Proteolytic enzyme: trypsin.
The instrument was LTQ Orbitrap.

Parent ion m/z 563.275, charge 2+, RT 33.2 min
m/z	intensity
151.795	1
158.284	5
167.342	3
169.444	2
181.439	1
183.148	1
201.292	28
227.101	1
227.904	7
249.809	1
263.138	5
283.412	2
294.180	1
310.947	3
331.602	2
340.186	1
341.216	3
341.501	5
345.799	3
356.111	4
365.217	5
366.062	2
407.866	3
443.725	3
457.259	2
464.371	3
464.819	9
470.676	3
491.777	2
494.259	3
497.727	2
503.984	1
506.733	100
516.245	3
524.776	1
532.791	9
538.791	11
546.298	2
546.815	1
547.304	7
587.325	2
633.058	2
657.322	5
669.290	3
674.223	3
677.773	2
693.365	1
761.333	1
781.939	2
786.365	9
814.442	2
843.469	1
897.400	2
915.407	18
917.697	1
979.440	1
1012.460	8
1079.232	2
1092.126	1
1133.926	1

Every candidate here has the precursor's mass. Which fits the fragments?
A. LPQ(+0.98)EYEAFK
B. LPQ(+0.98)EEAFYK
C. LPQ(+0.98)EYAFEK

A
Matched b and y ions: 11 for A, 7 for B and 8 for C.

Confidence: 0.99
Annotated peaks: 294.180 (y2 +FK), 365.217 (y3 +A), 494.259 (y4 +E), 657.322 (y5 +Y), 786.365 (y6 +E), 915.407 (y7 +Q(+0.98)), 1012.460 (y8 +P), 506.733 (y8^2+), 340.186 (b3 +LPQ(+0.98)), 761.333 (b6 +EYE), 979.440 (b8 +AF), 897.400 (y7-18), 497.727 (y8-18^2+), 183.148 (a2), 227.101 (int. PQ(+0.98))